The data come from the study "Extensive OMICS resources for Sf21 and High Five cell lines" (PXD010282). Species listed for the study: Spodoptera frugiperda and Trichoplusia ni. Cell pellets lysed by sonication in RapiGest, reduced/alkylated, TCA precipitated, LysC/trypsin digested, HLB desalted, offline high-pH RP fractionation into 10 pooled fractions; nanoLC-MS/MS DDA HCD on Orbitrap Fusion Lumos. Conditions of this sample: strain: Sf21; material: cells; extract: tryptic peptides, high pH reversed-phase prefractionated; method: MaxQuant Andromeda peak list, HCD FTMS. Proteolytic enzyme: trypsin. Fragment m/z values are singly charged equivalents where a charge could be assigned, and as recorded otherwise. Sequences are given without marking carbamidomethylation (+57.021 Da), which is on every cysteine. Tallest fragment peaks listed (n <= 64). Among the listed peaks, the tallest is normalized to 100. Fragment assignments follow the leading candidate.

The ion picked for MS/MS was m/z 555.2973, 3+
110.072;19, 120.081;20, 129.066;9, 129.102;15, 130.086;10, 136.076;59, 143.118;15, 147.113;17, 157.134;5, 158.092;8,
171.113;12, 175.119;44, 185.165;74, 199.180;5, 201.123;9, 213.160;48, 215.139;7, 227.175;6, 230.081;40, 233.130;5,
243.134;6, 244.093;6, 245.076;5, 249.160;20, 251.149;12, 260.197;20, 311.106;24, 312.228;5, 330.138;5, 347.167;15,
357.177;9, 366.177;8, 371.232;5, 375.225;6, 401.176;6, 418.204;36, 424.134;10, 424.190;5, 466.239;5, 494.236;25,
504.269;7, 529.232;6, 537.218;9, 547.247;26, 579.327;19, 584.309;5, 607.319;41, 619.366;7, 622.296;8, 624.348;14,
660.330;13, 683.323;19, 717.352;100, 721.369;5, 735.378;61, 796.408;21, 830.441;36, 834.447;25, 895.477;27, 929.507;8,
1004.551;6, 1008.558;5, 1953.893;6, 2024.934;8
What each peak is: y1 +R at 175.119, y3 +GD at 347.167, y4 +A at 418.204, y5 +E at 547.247, y6 +L at 660.330, y7 +G at 717.352, y8 +L at 830.441, y9 +V at 929.507, b2 +LH at 251.149, b3 +D at 366.177, b5 +AG at 494.236, b6 +L at 607.319, b7 +Q at 735.378, b8 +V at 834.447, b10 +LG at 1004.551, y1-NH3 at 158.092, y3-NH3 at 330.138, y4-NH3 at 401.176, y5-H2O at 529.232, a5 at 466.239, a6 at 579.327, int(AG) at 129.066, int(GL-CO) at 143.118, int(GL) at 171.113, int(VL-CO) at 185.165, int(VL) at 213.160, int(LE-CO) at 215.139, int(LE) at 243.134, int(DAG) at 244.093, int(DAGL) at 357.177, immonium H at 110.072
Ranking:
* LHDAGLQVLGLEAGDR [confident, 99%]
Modifications: none
Elemental formula: C71H118N22O24
Monoisotopic mass: 1662.8689 Da
Matched intensity: 62%
Bonds covered: 12 of 15
Neutral mass: 1662.870 Da
Order not fixed by the main ion series: L1-H2, A4-G5, G14-D15